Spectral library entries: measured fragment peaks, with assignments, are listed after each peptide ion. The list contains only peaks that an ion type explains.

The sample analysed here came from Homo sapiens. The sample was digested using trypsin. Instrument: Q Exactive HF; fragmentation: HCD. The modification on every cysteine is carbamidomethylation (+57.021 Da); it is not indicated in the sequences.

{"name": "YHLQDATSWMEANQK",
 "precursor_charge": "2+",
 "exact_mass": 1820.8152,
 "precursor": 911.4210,
 "peaks": [[129.102, 0.151, "y1-H2O+"], [136.076, 0.085, "Y immonium"], [147.113, 0.073, "y1+"], [251.150, 0.061, "int. HL"], [258.145, 0.085, "y2-NH3+"], [273.135, 0.178, "a2+"], [275.171, 0.045, "y2+"], [301.130, 1.000, "b2+"], [372.186, 0.047, "y3-NH3+"], [389.215, 0.099, "y3+"], [414.214, 0.390, "b3+"], [460.254, 0.140, "y4+"], [542.273, 0.064, "b4+"], [589.294, 0.110, "y5+"], [657.307, 0.111, "b5+"], [720.334, 0.128, "y6+"], [728.336, 0.093, "b6+"], [811.367, 0.050, "b7-H2O+"], [829.380, 0.075, "b7+"], [829.885, 0.155, "y14++"], [838.371, 0.048, "b14++"], [902.904, 0.069, "precursor-NH3++"], [906.415, 0.092, "y7+"], [916.418, 0.047, "b8+"], [993.454, 0.145, "y8+"], [1084.486, 0.048, "b9-H2O+"], [1094.498, 0.141, "y9+"], [1102.491, 0.075, "b9+"], [1165.532, 0.156, "y10+"], [1233.542, 0.063, "b10+"], [1280.561, 0.181, "y11+"], [1362.583, 0.075, "b11+"], [1390.609, 0.045, "y12-H2O+"], [1391.599, 0.162, "y12-NH3+"], [1408.620, 0.242, "y12+"], [1433.633, 0.063, "b12+"], [1504.682, 0.059, "y13-NH3+"], [1521.704, 0.412, "y13+"]]}
Estimated confidence: high